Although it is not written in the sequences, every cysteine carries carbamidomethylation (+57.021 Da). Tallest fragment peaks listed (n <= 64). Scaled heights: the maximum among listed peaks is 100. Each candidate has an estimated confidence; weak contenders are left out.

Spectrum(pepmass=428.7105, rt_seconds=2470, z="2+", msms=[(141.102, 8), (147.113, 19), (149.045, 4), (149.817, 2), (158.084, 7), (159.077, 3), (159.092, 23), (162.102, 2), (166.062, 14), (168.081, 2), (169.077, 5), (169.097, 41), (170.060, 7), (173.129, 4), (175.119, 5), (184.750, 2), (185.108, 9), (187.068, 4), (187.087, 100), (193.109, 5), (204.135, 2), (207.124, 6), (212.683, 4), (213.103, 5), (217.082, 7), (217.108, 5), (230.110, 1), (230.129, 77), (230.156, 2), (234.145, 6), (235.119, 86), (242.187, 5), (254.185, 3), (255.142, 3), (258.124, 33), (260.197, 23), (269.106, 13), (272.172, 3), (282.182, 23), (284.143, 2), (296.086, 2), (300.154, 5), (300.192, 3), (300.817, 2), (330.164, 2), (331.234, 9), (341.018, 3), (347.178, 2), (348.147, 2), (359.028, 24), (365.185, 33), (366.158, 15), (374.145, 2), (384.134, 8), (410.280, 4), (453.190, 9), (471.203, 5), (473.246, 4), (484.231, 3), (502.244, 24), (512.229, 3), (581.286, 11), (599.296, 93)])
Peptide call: AWPHMSK - very strong
Molecular formula: C39H57N11O9S | Theoretical neutral mass: 855.4061 Da | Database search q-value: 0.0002 | Protein match: Triokinase/FMN cyclase (Tkfc, Q4KLZ6) | Position in protein: 335-341 | Stretches of unproven order: A1-W2
Marked peaks: 147.113 (y1); 159.092 (W immonium); 230.129 (a2); 234.145 (y2); 258.124 (b2); 300.154 (y5^2); 347.178 (y3-H2O); 365.185 (y3); 366.158 (int. PHM); 453.190 (int. PHMS); 484.231 (y4-H2O); 502.244 (y4); 581.286 (y5-H2O); 599.296 (y5)

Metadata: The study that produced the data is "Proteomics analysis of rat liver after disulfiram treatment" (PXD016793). Derived from Rattus norvegicus. Proteins were proteolysed with trypsin. Acquired on Q Exactive with HCD.